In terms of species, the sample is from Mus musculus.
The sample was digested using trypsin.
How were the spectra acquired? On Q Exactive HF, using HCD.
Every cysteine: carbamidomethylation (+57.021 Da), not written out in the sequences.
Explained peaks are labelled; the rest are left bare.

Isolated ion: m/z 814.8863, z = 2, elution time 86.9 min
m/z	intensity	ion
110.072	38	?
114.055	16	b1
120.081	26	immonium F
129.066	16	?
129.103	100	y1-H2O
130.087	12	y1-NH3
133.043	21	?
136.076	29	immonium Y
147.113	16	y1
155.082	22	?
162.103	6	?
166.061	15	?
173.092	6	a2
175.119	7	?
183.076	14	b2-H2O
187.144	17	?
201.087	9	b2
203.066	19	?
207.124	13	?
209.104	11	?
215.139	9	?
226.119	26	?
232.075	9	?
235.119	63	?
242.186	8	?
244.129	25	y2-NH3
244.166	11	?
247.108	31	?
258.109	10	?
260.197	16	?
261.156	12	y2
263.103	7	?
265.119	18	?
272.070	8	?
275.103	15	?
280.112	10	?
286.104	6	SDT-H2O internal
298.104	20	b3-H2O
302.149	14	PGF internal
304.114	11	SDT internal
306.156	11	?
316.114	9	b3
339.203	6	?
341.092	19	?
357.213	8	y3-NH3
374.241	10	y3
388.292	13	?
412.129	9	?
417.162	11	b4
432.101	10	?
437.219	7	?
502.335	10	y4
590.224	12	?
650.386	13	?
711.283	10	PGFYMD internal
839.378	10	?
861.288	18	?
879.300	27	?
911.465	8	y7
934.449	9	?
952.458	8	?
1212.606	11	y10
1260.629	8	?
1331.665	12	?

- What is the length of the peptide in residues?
  14 residues in total.

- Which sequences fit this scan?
  [+42.0106]-ASDTPGFYMDKLNK
Confidence in the match: 99%

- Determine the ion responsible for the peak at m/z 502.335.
  The ion observed at m/z 502.335 is y4. It represents the last 4 residues (KLNK), charge 1+.

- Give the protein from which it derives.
  Interferon-induced, double-stranded RNA-activated protein kinase (Eif2ak2, Q03963), residues 2 to 15.

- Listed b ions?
  b1, b2, b3 and b4.

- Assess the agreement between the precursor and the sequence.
  With a calculated m/z of 814.8849, the error comes to +1.7 ppm.